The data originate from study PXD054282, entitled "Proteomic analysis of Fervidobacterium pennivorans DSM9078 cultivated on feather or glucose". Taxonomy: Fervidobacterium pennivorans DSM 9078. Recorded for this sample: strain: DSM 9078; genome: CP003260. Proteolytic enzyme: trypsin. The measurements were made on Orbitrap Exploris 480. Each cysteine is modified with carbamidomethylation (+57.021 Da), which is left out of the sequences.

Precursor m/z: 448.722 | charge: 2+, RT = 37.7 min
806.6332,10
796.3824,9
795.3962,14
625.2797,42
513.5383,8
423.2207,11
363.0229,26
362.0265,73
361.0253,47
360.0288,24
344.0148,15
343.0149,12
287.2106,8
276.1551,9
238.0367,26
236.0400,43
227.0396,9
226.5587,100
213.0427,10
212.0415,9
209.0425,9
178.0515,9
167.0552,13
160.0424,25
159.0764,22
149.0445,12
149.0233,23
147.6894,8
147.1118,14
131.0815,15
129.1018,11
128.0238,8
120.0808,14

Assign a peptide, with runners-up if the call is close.
TGISDFEK
Est. probability: 99%

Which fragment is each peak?
immonium F	120.0808
y1-H2O	129.1018
a2	131.0815
y1	147.1118
b2	159.0764
y2	276.1551
y3	423.2207
y5	625.2797
y7	795.3962

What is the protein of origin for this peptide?
Carbohydrate ABC transporter substrate-binding protein, CUT1 family (Ferpe_1239, H9UCT4), residues 41 to 48.

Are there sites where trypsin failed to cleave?
No missed sites.